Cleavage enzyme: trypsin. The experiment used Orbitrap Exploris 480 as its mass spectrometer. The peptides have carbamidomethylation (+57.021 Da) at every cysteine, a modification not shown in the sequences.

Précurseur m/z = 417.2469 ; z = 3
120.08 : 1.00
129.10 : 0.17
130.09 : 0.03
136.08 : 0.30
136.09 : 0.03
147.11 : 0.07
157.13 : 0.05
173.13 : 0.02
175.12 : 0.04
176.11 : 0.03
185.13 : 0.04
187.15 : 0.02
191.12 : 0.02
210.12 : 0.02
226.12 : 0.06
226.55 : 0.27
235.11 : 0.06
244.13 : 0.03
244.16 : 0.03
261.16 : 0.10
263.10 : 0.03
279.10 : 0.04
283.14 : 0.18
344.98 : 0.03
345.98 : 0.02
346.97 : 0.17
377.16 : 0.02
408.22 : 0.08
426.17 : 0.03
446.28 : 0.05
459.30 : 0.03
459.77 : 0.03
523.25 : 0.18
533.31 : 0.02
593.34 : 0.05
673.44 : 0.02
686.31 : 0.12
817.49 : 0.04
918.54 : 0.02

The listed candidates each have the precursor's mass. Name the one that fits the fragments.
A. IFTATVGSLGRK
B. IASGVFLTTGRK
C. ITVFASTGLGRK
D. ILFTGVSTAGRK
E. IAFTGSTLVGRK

Best fit: E

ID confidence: 0.99
What each peak is: {"120.08": "imm(F)", "129.10": "y1-H2O", "130.09": "y1-NH3", "147.11": "y1", "157.13": "a2", "185.13": "b2", "459.30": "y4", "459.77": "y9 2+", "533.31": "y10 2+", "673.44": "y6", "817.49": "y8", "918.54": "y9"}